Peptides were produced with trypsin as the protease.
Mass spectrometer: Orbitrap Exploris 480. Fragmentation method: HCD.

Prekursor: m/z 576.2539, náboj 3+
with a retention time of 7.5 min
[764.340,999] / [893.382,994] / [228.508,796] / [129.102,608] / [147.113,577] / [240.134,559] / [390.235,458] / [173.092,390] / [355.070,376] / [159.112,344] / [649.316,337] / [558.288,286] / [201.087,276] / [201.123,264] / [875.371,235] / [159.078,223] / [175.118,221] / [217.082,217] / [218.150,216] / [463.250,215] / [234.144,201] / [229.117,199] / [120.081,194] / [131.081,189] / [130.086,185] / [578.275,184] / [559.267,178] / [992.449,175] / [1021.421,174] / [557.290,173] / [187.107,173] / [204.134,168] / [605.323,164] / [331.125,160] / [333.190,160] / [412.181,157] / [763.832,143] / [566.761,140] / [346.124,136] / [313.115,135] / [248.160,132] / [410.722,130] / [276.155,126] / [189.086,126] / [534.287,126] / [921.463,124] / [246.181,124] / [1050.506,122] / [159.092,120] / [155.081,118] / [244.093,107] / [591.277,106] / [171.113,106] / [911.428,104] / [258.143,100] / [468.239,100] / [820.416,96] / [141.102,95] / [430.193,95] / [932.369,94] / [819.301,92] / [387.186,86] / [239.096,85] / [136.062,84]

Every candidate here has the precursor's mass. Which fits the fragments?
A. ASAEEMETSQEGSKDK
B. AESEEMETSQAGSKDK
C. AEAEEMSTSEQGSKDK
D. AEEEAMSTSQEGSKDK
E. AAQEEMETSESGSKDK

Selected: B, AESEEMETSQAGSKDK.

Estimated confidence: 0.99
Identified fragments:
y1-H2O	129.10
y1-NH3	130.09
y1	147.11
a2	173.09
y3-NH3^2	187.11
b2	201.09
ESE internal	346.12
y3	390.24
y5	534.29
y11^2	591.28
y6	605.32
y14^2	763.83
y8	820.42
y9	921.46
y10	1050.51